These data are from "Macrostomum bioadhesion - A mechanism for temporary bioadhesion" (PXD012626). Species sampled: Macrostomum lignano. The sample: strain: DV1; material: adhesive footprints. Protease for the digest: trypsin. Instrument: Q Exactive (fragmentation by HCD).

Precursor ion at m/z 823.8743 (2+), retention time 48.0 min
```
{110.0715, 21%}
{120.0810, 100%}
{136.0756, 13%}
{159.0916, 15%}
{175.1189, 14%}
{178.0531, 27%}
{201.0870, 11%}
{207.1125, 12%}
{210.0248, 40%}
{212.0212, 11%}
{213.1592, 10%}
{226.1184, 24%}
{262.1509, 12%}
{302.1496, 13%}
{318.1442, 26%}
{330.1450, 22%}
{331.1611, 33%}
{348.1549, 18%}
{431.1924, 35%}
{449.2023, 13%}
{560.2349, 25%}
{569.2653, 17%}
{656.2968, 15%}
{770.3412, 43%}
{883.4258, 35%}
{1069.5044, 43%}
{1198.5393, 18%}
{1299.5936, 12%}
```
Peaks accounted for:
175.1189 y1 +R
262.1509 y2 +S
569.2653 y5 +GSY
656.2968 y6 +S
770.3412 y7 +N
883.4258 y8 +L
1069.5044 y9 +W
1198.5393 y10 +E
1299.5936 y11 +T
201.0870 b2 +(ac)-AS
348.1549 b3 +F
449.2023 b4 +T
330.1450 b3-H2O
431.1924 b4-H2O
560.2349 b5-H2O
120.0810 immonium F
136.0756 immonium Y
159.0916 immonium W
Matches:
1) (ac)-ASFTEWLNSGSYSR	99%
Theoretical neutral mass: 1645.7373 Da
Error: -1.9 ppm
Intensity explained: 68%
Measured neutral mass: 1645.734 Da
Residues whose order the peaks leave open: A1-S2, G10-Y12